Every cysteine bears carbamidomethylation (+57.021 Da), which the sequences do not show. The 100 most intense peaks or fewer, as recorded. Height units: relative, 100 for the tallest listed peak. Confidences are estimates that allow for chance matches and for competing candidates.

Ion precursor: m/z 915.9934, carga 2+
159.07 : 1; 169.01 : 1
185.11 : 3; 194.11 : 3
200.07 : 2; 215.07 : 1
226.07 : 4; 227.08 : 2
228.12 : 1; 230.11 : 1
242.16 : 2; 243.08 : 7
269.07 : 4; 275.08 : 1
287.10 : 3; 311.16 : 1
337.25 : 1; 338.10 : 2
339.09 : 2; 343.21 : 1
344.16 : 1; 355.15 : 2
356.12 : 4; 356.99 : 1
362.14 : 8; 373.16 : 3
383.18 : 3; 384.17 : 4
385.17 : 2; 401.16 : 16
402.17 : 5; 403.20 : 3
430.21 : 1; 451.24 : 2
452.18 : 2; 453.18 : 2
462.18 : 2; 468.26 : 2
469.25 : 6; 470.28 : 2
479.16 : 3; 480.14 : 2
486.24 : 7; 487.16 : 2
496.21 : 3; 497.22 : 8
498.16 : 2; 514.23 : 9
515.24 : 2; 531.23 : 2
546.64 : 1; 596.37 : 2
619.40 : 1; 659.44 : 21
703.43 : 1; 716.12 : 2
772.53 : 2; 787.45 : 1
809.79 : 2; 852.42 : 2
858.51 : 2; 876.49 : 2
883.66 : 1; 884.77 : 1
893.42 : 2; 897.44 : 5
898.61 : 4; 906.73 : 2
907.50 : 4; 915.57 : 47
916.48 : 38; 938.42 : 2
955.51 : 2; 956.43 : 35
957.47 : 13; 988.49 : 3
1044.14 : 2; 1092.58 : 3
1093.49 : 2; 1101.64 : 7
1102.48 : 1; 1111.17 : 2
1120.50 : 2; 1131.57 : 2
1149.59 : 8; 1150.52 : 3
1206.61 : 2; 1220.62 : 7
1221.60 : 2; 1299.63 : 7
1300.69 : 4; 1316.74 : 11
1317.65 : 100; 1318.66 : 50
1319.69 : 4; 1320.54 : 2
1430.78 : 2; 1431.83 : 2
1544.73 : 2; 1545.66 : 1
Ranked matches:
1. GTQNIPAGK[Label:13C(6)15N(2)]PSLQTSSAR[Label:13C(6)15N(4)] | very strong
Chemical formula: C63[13C]12H129N19[15N]6O27
Matched intensity: 58%
Cleavages seen: 9 of 17
Source protein: Transcriptional repressor p66-alpha (GATAD2A, Q86YP4)
Order taken from the database: G1-Q3, P10-Q13, T14-A17
Assignments:
* 185.11 = y1
* 531.23 = y5
* 956.43 = y9
* 1092.58 = y10
* 1149.59 = y11
* 1220.62 = y12
* 1317.65 = y13
* 1430.78 = y14
* 1544.73 = y15
* 287.10 = b3
* 401.16 = b4
* 514.23 = b5
* 1299.63 = y13-18
* 269.07 = b3-18
* 383.18 = b4-18
* 384.17 = b4-17
* 496.21 = b5-18
* 497.22 = b5-17
* 955.51 = b10-17
* 373.16 = a4
* 486.24 = a5
* 659.44 = y13(2+) or y6
* 402.17 = b4 M+1
* 498.16 = b5-17 M+1
* 515.24 = b5 M+1
* 957.47 = y9 M+1
* 1093.49 = y10 M+1
* 1150.52 = y11 M+1
* 1221.60 = y12 M+1
* 1318.66 = y13 M+1
* 1431.83 = y14 M+1
* 1545.66 = y15 M+1

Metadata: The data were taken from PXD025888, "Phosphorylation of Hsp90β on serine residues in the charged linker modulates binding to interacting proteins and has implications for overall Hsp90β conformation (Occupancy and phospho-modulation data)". The sample was taken from Homo sapiens. Data were collected on Orbitrap Fusion. Expect fragment mass errors of up to 0.5 m/z.